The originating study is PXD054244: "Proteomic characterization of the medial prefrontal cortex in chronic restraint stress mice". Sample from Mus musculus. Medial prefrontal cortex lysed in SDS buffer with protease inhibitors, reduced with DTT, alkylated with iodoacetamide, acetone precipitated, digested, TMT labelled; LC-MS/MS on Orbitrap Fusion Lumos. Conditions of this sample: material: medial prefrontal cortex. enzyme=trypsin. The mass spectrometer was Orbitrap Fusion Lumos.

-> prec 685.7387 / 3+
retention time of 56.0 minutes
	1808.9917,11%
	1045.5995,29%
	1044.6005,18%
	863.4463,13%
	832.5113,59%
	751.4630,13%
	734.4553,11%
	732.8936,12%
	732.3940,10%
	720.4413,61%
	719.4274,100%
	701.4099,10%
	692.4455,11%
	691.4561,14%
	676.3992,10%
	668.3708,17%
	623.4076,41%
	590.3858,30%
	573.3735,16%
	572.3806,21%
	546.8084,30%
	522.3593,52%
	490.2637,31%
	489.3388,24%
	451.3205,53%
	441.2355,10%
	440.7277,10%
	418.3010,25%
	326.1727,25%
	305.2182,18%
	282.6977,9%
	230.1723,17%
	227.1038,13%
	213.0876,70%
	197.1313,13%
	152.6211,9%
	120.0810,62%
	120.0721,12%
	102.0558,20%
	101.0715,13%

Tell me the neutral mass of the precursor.
(m/z − 1.00728) × 3 = 2054.194 Da.

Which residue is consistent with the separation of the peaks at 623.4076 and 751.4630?
The interval measures 128.0554 and matches glutamine (Q), residue mass 128.0586.

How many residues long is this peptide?
A total of 13 residues.

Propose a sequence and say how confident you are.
{"(+304.21)-LATELPDLFQTAK(+304.21)": "99%"}

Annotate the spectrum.
imm. Q 101.0715, imm. E 102.0558, imm. F 120.0810, internal PD 213.0876, tag ion 305.2182, internal LPD 326.1727, b1 418.3010, internal TELP 441.2355, y1 451.3205, b2 489.3388, y2 522.3593, b3-H2O 572.3806, b3 590.3858, y3 623.4076, b4-H2O 701.4099, b4 719.4274, y4 751.4630, b5 832.5113, b7 1044.6005

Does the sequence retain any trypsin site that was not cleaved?
No missed sites.

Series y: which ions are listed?
y1, y2, y3 and y4.

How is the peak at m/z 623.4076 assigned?
m/z 623.4076: y3, the last 3 residues (TAK), charge 1+.